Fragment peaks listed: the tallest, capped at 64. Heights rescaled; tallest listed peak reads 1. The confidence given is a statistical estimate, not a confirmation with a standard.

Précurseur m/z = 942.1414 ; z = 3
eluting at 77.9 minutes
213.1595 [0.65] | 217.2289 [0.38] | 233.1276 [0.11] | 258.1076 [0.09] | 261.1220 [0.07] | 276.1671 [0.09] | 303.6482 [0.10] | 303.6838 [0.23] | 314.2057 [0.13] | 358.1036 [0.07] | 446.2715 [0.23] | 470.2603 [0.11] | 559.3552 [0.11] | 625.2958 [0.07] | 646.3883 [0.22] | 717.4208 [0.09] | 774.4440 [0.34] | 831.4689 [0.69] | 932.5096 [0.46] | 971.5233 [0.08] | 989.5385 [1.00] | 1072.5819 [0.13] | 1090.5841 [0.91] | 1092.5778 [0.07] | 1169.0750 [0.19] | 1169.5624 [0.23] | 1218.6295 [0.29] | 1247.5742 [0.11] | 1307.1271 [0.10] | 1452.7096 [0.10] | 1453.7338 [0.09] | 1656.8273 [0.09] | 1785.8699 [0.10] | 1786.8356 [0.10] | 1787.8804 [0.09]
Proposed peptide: VITSSPYYKEGFSFQTGTGGASLAVTR
Probability correct: 0.99
Modifications: none
Elemental formula: C127H194N32O41
Error: -2.0 ppm
Share of listed intensity explained: 77%
Cleavages seen: 16 of 26
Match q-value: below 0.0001
Source protein: Citrate lyase alpha chain (cilA, Q8DUC1)
Location: 263-289
Organism: Streptococcus mutans
Observed mass: 2823.402 Da
Ions assigned:
* 213.1595 = b2
* 233.1276 = internal PY-CO
* 261.1220 = internal PY
* 276.1671 = y2
* 314.2057 = b3
* 446.2715 = y4
* 470.2603 = b5-H2O
* 559.3552 = y5
* 646.3883 = y6
* 717.4208 = y7
* 774.4440 = y8
* 831.4689 = y9
* 932.5096 = y10
* 971.5233 = y11-H2O
* 989.5385 = y11
* 1072.5819 = y12-H2O
* 1090.5841 = y12
* 1169.0750 = y22^2
* 1218.6295 = y13
* 1656.8273 = y17
* 1785.8699 = y18

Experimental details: Derived from Streptococcus mutans serotype C. Sample details: material: cytoplasmic membrane; medium: Terleckyj defined medium; genotype: wild type. Digestion of the proteins employed trypsin. Instrument: Q Exactive HF.